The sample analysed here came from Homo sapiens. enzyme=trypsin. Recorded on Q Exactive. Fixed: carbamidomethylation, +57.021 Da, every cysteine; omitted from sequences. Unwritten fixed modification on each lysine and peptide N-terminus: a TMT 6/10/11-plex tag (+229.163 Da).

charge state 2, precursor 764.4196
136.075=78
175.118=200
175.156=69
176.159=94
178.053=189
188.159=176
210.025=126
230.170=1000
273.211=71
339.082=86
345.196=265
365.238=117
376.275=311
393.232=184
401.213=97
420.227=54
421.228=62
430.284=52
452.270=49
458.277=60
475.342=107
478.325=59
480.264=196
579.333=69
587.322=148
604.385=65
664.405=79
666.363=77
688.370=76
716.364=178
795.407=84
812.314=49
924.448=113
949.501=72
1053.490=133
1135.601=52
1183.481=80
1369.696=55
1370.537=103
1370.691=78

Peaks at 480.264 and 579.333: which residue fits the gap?
That is a gap of 99.069, so it matches valine (V) (residue mass 99.068).

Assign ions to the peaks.
- 376.275: y1 +K
- 475.342: y2 +V
- 604.385: y3 +E
- 949.501: y6 +SEE
- 1135.601: y8 +SV
- 393.232: b1 +Y
- 480.264: b2 +S
- 579.333: b3 +V
- 666.363: b4 +S
- 795.407: b5 +E
- 924.448: b6 +E
- 1053.490: b7 +E
- 365.238: a1
- 452.270: a2
- 136.075: Y immonium
- 230.170: cleaved tag

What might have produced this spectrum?
YSVSEEEVK
How sure: 99%
Alternatives: none close